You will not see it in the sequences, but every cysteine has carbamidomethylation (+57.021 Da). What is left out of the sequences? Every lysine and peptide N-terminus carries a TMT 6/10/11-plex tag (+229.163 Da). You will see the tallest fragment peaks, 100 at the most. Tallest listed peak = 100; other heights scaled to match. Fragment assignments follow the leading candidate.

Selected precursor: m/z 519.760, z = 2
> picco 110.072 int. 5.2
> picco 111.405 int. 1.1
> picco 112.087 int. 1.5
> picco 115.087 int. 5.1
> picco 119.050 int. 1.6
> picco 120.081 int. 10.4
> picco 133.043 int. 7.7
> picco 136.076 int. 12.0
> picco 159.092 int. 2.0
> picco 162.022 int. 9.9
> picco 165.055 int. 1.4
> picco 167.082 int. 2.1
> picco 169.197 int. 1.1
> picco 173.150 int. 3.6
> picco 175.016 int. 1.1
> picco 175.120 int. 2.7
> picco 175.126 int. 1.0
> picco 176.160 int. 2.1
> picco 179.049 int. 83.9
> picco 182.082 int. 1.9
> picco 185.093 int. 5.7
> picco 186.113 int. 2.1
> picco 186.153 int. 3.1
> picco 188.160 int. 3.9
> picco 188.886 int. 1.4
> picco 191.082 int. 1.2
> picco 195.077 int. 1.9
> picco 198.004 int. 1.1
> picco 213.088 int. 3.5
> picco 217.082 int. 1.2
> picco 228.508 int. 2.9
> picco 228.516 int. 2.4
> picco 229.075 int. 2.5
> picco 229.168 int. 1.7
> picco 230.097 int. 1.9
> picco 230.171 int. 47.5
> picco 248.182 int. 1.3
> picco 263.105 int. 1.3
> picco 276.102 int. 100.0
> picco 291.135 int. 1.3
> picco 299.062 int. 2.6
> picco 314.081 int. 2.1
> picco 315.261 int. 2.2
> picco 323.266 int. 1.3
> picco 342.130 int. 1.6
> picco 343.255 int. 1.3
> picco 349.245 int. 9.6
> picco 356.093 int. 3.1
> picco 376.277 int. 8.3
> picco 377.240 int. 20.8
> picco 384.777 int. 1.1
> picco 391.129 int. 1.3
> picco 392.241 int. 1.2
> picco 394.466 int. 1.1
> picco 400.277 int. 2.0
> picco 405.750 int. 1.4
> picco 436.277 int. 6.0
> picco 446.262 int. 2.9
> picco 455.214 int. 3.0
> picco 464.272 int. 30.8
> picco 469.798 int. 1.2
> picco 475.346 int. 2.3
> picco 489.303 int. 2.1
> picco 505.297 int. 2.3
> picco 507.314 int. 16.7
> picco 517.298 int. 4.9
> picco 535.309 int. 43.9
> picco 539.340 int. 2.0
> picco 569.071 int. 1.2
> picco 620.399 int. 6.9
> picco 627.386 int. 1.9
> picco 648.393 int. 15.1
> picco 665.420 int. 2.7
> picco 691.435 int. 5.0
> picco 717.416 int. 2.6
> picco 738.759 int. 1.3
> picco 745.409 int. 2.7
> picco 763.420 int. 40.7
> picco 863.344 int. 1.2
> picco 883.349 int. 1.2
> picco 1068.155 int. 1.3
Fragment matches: 179.049: y1 +C; 276.102: y2 +P; 391.129: y3 +D; 377.240: b1 +F; 464.272: b2 +S; 535.309: b3 +A; 648.393: b4 +L; 763.420: b5 +D; 446.262: b2-H2O; 517.298: b3-H2O; 745.409: b5-H2O; 349.245: a1; 436.277: a2; 507.314: a3; 620.399: a4; 185.093: int DP-CO; 213.088: int DP; 120.081: immonium F; 133.043: immonium C(cam); 230.171: intact tag
Proposed peptide: FSALDPC
Reliability: near certain
Modifications: only the fixed ones; Chemical formula: C43[13C]4H72N9[15N]O14S; Explained intensity: 76%; Backbone bonds with an ion: 6 of 6; Protein: DnaJ homolog 1, mitochondrial (MDJ1, P35191); Position in protein: 224-230; Organism: Saccharomyces cerevisiae; Residues the ladder does not order: none

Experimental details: The specimen is from Saccharomyces cerevisiae. Sample conditions: strain: BY4743 (diploid); material: isolated nuclei. Digestion: trypsin. Tandem mass spectra were obtained on Q Exactive.